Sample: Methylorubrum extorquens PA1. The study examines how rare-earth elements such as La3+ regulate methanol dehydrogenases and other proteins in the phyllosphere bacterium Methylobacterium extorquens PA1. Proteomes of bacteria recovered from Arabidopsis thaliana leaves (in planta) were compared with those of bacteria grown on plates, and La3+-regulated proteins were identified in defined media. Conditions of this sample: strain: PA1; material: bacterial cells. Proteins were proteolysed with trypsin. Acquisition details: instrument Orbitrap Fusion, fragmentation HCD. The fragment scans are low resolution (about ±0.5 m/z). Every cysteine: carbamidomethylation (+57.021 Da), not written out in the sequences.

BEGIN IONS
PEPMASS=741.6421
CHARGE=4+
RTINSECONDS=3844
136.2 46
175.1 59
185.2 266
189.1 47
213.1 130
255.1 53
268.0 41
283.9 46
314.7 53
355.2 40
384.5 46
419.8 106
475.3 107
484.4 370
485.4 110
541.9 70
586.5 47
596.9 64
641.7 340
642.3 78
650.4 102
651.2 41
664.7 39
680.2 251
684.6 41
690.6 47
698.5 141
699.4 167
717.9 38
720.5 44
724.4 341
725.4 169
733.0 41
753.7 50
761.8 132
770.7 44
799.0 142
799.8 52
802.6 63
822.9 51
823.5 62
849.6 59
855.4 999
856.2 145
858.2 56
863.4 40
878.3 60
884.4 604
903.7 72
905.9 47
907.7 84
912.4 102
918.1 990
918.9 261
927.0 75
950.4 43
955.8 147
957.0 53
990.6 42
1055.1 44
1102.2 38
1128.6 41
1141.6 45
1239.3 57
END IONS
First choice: VLTSPAINVTDADRITVDDEPLPARER
Confidence in the match: very high, 99%
Modified residues: none | Calculated mass: 2962.5360 Da | Precursor mass error: +1.1 ppm | Bonds covered: 11 of 26 | Protein match: Pseudouridine synthase (KEC54_21785, A0AAX3WC06) | Position in protein: 54-80 | Protein's organism: Methylorubrum extorquens | Precursor neutral mass: 2962.539 Da | Residues whose order the peaks leave open: T3-S4, P5-I7, N8-D11, A12-I15, T16-D18, P21-L22, P23-E26
Explained peaks:
y1: 175.1
a2: 185.2
b2: 213.1
y5 2+: 314.7
y7 2+: 419.8
y8 2+: 484.4
y9 2+: 541.9
y12 2+: 699.4
y6-NH3: 724.4
y6-NH3 13C: 725.4
y20 3+: 761.8
y23 3+: 855.4
b17 2+ or y24 3+: 884.4
y25 3+ or y16-H2O 2+: 918.1
y16 2+: 927.0
y26 3+: 955.8
y20 2+: 1141.6